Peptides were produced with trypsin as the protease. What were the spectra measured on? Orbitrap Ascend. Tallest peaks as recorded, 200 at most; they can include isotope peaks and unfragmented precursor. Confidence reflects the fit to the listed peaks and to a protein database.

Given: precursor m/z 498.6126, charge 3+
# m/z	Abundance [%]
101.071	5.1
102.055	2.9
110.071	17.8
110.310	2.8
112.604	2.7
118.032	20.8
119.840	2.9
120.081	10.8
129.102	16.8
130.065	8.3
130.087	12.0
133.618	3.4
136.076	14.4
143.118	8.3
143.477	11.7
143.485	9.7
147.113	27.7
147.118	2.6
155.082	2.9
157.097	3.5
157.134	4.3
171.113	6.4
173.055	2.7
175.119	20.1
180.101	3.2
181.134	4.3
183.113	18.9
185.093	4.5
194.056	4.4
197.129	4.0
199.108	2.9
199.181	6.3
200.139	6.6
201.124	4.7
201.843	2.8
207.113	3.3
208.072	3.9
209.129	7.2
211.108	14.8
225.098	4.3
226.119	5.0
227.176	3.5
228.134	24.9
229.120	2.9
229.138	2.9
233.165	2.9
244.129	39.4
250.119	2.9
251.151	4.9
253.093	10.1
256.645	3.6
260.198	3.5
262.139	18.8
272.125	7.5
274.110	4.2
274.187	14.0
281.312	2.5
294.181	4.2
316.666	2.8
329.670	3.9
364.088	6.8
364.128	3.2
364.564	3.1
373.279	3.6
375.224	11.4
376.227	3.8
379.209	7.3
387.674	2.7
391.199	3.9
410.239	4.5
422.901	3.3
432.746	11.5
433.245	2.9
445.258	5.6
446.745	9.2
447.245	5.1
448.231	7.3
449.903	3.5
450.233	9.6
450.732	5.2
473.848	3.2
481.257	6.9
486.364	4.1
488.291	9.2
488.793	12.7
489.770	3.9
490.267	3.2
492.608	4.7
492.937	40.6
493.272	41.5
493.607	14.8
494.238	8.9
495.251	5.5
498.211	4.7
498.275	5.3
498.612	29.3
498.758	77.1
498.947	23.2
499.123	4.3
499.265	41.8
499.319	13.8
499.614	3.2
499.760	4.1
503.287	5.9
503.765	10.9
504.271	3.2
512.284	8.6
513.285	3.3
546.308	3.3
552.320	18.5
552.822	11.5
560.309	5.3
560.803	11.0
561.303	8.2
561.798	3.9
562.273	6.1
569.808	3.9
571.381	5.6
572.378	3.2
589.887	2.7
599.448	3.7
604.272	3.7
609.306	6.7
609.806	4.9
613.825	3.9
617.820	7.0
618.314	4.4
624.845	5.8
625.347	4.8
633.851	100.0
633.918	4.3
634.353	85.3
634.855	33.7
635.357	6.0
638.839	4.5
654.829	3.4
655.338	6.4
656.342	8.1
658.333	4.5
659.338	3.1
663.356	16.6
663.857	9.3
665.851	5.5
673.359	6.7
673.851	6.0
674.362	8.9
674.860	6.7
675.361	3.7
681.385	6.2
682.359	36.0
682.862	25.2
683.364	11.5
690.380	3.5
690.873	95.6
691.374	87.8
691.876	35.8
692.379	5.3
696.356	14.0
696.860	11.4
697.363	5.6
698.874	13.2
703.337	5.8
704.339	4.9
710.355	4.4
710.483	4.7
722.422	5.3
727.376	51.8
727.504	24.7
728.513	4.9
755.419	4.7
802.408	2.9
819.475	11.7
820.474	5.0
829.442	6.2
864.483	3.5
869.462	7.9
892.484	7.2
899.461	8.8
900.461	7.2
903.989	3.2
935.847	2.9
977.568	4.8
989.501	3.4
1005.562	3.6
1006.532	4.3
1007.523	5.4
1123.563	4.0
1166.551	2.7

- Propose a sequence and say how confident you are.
  LNYQRPPLHIDK
Match confidence: 99%
Next best: n/a

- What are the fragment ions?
  101.071 Imm-Q, 110.071 Imm-H, 129.102 y1-H2O, 130.087 y1-NH3, 136.076 Imm-Y, 147.113 y1, 200.139 a2, 201.124 internal-ID-CO, 211.108 b2-NH3, 228.134 b2, 229.120 internal-ID, 229.138 b2+i, 244.129 y2-H2O, 251.151 internal-LH, 256.645 y4^2, 262.139 y2, 329.670 b5-NH3^2, 375.224 y3, 376.227 y3+i, 391.199 b3, 410.239 y7^2, 422.901 y10^3, 445.258 internal-PPLH, 448.231 internal-YQR, 488.291 y8^2, 492.608 p-H2O^3, 492.937 p-NH3^3, 493.272 p-NH3^3+i, 493.607 p-NH3^3+2i, 498.612 p^3, 498.947 p^3+i, 512.284 y4, 513.285 y4+i, 552.320 y9^2, 552.822 y9^2+i, 560.309 b9^2, 562.273 internal-NYQR, 624.845 y10-H2O^2, 625.347 y10-H2O^2+i, 633.851 y10^2, 634.353 y10^2+i, 634.855 y10^2+2i, 635.357 y10^2+3i, 658.333 b5-NH3, 659.338 b5-NH3+i, 665.851 b11-NH3^2, 674.362 b11^2, 674.860 b11^2+i, 675.361 b11^2+2i, 682.359 y11-NH3^2, 682.862 y11-NH3^2+i, 683.364 y11-NH3^2+2i, 690.873 y11^2, 691.374 y11^2+i, 691.876 y11^2+2i, 692.379 y11^2+3i, 722.422 y6, 819.475 y7, 820.474 y7+i, 869.462 b7